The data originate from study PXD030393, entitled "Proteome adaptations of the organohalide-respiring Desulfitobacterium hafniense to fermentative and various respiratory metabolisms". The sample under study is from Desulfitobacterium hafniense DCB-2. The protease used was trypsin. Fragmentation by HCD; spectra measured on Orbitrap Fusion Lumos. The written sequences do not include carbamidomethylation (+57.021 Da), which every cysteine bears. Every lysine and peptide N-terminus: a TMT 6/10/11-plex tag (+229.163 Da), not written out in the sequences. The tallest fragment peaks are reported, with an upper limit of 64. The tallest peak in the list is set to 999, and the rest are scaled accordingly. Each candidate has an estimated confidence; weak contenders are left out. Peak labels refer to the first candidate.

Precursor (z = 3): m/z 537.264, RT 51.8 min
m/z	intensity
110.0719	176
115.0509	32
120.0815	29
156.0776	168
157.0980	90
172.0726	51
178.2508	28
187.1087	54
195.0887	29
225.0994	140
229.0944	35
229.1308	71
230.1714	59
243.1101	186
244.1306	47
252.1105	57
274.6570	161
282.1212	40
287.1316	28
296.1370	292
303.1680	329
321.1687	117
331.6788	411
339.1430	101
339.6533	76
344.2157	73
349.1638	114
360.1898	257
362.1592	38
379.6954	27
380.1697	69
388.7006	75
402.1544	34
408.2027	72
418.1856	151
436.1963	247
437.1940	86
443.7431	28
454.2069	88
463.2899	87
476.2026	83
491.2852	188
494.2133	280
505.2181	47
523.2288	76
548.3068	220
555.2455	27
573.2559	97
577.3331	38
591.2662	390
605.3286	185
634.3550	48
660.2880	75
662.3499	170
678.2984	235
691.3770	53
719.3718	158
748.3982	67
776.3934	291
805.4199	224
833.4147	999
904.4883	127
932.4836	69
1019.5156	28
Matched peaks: 110.0719 Imm-H, 115.0509 internal GG, 120.0815 Imm-F, 156.0776 y1, 157.0980 internal GV, 172.0726 internal GGG, 187.1087 internal VS, 195.0887 internal GH, 225.0994 y2-H2O, 229.0944 internal GGGG, 230.1714 cleaved tag, 243.1101 y2, 244.1306 internal GVS, 252.1105 internal GGH, 282.1212 internal GHS, 287.1316 y6-H2O++, 296.1370 y6++, 339.1430 internal GGHS, 339.6533 y7++, 344.2157 b2, 349.1638 internal PGGH, 362.1592 y3-H2O, 380.1697 y3, 436.1963 internal PGGHS, 437.1940 y4, 463.2899 a3, 476.2026 y5-H2O, 491.2852 b3, 494.2133 y5, 548.3068 b4, 573.2559 y6-H2O, 577.3331 a5, 591.2662 y6, 605.3286 b5, 634.3550 a6, 660.2880 y7-H2O, 662.3499 b6, 678.2984 y7, 691.3770 a7, 719.3718 b7, 748.3982 a8, 776.3934 b8, 805.4199 a9, 833.4147 b9, 904.4883 a10, 932.4836 b10, 1019.5156 b11
Best candidate: GGFGGGGGGVSPGGHSH, probability 0.99
Modified residues: only the fixed ones
Calculated monoisotopic mass: 1608.7596 Da
Explained intensity: 76%
Backbone bonds with an ion: 15 of 16
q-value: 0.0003
Organism: Desulfitobacterium hafniense
Measured neutral mass: 1608.770 Da
Cleavage: one end was not made by the enzyme
Order taken from the database: G1-G2